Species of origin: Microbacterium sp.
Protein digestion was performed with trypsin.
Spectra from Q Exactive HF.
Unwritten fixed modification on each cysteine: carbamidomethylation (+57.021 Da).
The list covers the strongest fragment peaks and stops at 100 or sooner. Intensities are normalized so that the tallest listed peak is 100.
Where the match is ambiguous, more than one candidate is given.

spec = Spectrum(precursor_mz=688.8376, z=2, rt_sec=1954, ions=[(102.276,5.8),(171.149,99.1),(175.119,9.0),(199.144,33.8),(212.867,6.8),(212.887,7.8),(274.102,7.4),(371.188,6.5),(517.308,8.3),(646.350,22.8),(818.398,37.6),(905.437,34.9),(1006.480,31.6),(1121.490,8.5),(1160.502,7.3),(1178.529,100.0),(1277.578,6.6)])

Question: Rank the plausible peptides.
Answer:
1. VVGDTSGDEGTLAR	firm, 99%

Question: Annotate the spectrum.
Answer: a2 = 171.149, y1 = 175.119, b2 = 199.144, internal GDT = 274.102, b4 = 371.188, y5 = 517.308, y6 = 646.350, y8 = 818.398, y9 = 905.437, y10 = 1006.480, y11 = 1121.490, y12-H2O = 1160.502, y12 = 1178.529, y13 = 1277.578

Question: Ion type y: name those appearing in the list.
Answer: y1, y5, y6, y8, y9, y10, y11, y12 and y13.

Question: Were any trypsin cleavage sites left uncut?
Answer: No missed cleavages.

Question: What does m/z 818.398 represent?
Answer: The ion y8 accounts for m/z 818.398: the last 8 residues (GDEGTLAR), charge 1+.